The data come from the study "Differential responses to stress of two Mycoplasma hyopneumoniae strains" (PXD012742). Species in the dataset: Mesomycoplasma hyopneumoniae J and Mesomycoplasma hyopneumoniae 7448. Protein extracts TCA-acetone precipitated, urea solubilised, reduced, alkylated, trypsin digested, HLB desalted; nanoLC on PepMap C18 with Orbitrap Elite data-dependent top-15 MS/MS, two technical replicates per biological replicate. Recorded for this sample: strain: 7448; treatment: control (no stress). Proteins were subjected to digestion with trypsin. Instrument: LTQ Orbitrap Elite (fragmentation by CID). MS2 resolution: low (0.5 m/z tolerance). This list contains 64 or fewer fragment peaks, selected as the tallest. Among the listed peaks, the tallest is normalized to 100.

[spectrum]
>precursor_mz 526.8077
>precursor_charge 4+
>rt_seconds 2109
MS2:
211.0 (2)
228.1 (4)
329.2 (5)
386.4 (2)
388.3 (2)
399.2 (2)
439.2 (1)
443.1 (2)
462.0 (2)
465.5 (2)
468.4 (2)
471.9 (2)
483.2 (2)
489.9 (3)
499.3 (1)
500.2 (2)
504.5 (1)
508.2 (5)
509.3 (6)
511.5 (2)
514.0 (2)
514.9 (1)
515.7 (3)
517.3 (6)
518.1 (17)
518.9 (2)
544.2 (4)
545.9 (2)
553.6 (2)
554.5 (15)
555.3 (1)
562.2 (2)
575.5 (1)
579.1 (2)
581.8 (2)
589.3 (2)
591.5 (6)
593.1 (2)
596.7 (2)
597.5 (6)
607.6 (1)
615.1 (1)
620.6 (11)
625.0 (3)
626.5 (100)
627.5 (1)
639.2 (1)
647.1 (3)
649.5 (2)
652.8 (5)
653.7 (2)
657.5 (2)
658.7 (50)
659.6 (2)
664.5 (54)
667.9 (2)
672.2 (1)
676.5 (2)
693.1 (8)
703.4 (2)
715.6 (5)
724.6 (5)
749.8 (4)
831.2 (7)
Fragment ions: 228.1: b2+; 388.3: y3+; 471.9: y9++; 554.5: y15+++; 589.3: b5-H2O+; 620.6: y17-H2O+++; 626.5: y17+++; 649.5: y12++; 664.5: y18+++; 693.1: y13++; 724.6: b13++; 831.2: y15++
Peptide call: INSEYLSNKIGIDLGVLKK
ID confidence: 99%
Modifications: none
Chemical formula: C95H162N24O29
Error: +3.7 ppm
Share of listed intensity explained: 52%
Protein: Putative adhesin like-protein P146 (MHJ_0663, Q4A925)
Taxon: Mesomycoplasma hyopneumoniae
Observed mass: 2103.202 Da
Order taken from the database: S3-E4, Y5-L6, N8-I10, G11-D13, L14-V16, L17-K19